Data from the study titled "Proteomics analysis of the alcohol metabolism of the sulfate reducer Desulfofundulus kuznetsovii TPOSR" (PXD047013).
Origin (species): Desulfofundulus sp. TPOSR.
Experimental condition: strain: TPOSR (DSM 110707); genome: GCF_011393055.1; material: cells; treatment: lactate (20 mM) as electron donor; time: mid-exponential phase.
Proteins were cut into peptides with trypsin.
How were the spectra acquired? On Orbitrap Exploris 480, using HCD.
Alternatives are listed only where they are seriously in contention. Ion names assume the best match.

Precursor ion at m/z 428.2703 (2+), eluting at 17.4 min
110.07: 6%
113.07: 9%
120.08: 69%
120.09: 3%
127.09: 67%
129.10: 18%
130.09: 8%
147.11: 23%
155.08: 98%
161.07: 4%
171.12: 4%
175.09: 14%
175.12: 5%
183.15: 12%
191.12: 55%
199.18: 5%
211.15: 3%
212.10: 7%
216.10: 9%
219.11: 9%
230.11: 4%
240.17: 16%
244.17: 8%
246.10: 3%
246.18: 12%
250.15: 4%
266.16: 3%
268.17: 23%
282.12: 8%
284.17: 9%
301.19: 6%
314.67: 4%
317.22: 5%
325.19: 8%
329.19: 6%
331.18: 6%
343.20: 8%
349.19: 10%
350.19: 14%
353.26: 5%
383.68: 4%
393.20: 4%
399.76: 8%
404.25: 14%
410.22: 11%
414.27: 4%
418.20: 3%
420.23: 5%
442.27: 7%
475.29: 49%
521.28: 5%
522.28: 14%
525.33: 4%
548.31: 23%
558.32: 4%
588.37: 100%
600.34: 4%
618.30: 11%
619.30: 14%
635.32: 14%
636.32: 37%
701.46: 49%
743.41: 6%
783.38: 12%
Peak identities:
- 588.37: y6
- 155.08: b2
- 127.09: a2
- 701.46: y7
- 475.29: y5
- 147.11: y1
- 268.17: b3
- 129.10: y1-H2O
- 240.17: a3
- 404.25: y4
- 183.15: PI-CO internal
- 246.18: y2
- 399.76: y8(2+)
- 343.20: LASA internal
- 130.09: y1-NH3
- 212.10: ASA-H2O internal
- 329.19: ASAV internal
- 317.22: y3
- 230.11: ASA internal
- 250.15: b3-H2O
- 171.12: AV internal
- 211.15: PI internal
Sequence: GPILASAVK
Posterior probability: 0.99
Precursor error: +4.1 ppm | Explained intensity: 54% | Cleavages seen: 8 of 8 | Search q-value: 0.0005 | Protein: Iron-sulfur cluster carrier protein (SAMN02745219_03435, A0A1M6MHC4) | Measured neutral mass: 854.526 Da | Stretches of unproven order: none